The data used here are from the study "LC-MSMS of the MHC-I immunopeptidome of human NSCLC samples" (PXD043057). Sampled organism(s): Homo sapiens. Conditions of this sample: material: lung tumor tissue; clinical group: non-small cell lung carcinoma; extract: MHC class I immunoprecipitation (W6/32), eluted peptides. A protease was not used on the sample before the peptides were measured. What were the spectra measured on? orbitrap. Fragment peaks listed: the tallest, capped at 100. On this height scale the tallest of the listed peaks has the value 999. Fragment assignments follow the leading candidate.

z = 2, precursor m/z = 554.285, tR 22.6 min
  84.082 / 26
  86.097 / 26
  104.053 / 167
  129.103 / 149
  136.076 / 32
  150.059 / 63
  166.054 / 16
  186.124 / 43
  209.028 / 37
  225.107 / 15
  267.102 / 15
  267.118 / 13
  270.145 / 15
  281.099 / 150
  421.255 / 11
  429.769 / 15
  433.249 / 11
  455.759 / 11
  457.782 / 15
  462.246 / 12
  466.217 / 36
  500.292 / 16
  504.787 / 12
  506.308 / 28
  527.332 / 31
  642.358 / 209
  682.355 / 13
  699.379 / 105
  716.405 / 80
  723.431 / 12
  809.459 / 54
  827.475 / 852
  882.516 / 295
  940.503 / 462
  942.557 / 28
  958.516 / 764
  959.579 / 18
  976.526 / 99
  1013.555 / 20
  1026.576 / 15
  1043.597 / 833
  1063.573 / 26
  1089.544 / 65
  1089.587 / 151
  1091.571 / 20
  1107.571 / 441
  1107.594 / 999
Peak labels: y1 +M 150.059, y2 +M 281.099, y4 +GK 466.217, b4 527.332, b5 +D 642.358, b6 +G 699.379, b7 +K 827.475, b8 +M 958.516, b6-NH3 682.355, b7-H2O 809.459, b8-H2O 940.503, precursor 1107.571, internal GK 186.124, imm K-NH3 84.082, imm L/I 86.097, imm M 104.053
Hits:
#1 KRLEDGKMM 0.99
PTMs: none; Elemental formula: C45H82N14O14S2; Explained intensity: 53%; From protein: Ubiquitin D (UBD, O15205); Location: 137-145; Taxon: Homo sapiens; Observed mass: 1106.555 Da